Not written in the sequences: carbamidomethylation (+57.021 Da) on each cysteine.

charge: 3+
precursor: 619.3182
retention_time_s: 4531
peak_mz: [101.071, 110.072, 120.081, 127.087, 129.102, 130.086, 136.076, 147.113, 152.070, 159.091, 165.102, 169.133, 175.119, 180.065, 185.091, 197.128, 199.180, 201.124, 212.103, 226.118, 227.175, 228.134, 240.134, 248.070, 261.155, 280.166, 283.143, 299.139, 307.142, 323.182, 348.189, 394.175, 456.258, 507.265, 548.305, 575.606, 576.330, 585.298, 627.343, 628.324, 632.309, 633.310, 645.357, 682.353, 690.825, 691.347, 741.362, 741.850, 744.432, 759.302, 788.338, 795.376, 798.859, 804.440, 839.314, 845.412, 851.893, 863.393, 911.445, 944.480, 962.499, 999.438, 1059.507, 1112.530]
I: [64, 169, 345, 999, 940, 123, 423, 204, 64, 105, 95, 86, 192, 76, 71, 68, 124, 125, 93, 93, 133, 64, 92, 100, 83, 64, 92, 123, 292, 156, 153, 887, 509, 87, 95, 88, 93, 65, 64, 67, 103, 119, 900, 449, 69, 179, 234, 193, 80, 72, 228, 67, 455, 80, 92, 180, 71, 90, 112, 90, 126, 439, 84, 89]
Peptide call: AASGT[Formyl]KEDPNLVPSISNK
Assignment confidence: 0.15
Not ruled out: [Formyl]-AASGTKEDPNLVPSISNK (prob. 0.15); AAS[Formyl]GTKEDPNLVPSISNK (prob. 0.05)
Same sequence; the site is what is uncertain.
Observed mass: 1854.933 Da
Peak assignments (best match): {"129.10": "y1-H2O", "645.36": "y6", "999.44": "b10", "788.34": "b8", "147.11": "y1", "323.18": "y6++", "348.19": "y3", "130.09": "y1-NH3", "548.31": "y5", "212.10": "b3-H2O", "1112.53": "b11", "261.16": "y2", "744.43": "y7", "628.32": "y6-NH3", "627.34": "y6-H2O"}

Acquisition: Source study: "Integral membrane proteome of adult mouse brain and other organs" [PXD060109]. The biological source of the sample is Mus musculus. Recorded for this sample: genotype: wild type; material: heart; extract: integral membrane fraction (carbonate-extracted); time: adult. Peptides were generated by digestion with trypsin.